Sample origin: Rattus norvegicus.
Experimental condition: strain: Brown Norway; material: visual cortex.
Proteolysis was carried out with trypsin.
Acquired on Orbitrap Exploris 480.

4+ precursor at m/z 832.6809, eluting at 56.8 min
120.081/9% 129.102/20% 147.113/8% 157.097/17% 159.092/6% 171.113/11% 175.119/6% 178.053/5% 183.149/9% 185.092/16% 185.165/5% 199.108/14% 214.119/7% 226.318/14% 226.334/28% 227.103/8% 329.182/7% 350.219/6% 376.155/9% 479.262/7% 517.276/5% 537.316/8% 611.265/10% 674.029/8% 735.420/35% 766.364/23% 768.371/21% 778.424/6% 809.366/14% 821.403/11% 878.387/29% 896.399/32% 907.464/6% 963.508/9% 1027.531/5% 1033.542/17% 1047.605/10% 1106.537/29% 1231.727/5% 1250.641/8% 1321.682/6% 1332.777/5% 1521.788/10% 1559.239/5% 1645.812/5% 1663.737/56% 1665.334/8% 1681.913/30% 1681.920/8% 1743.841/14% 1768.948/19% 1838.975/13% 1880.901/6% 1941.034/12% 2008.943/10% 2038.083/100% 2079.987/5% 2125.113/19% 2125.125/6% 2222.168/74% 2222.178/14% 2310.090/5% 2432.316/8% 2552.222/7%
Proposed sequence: TPSPPEEASPLPSPTASPN[Deamidated]HTLAPASPAPVRPR
Reliability: 0.95
Modified residues: deamidation on N19 | Calculated mass: 3326.6895 Da | Precursor mass error: +1.5 ppm | Matched intensity: 56% | Neutral mass: 3326.694 Da | Stretches of unproven order: T1-P2, P4-A8, P10-L11, T15-A16, L22-A23, P24-P32
Peak annotations:
120.081/9% [unassigned] 129.102/20% [unassigned] 147.113/8% [unassigned] 157.097/17% [internal-PS-CO] 159.092/6% [unassigned] 171.113/11% [a2] 175.119/6% [y1] 178.053/5% [unassigned] 183.149/9% [unassigned] 185.092/16% [internal-PS] 185.165/5% [unassigned] 199.108/14% [b2] 214.119/7% [unassigned] 226.318/14% [unassigned] 226.334/28% [unassigned] 227.103/8% [internal-PE] 329.182/7% [unassigned] 350.219/6% [unassigned] 376.155/9% [unassigned] 479.262/7% [unassigned] 517.276/5% [unassigned] 537.316/8% [unassigned] 611.265/10% [internal-PPEEAS] 674.029/8% [unassigned] 735.420/35% [y14²⁺] 766.364/23% [unassigned] 768.371/21% [unassigned] 778.424/6% [unassigned] 809.366/14% [b8] 821.403/11% [unassigned] 878.387/29% [b9-H2O] 896.399/32% [b9] 907.464/6% [unassigned] 963.508/9% [unassigned] 1027.531/5% [unassigned] 1033.542/17% [unassigned] 1047.605/10% [y10] 1106.537/29% [b11] 1231.727/5% [y12] 1250.641/8% [unassigned] 1321.682/6% [unassigned] 1332.777/5% [y13] 1521.788/10% [y30²⁺] 1559.239/5% [unassigned] 1645.812/5% [unassigned] 1663.737/56% [unassigned] 1665.334/8% [unassigned] 1681.913/30% [y16] 1681.920/8% [unassigned] 1743.841/14% [b18] 1768.948/19% [y17] 1838.975/13% [unassigned] 1880.901/6% [unassigned] 1941.034/12% [y19] 2008.943/10% [unassigned] 2038.083/100% [y20] 2079.987/5% [unassigned] 2125.113/19% [y21] 2125.125/6% [unassigned] 2222.168/74% [y22] 2222.178/14% [unassigned] 2310.090/5% [unassigned] 2432.316/8% [y24] 2552.222/7% [unassigned]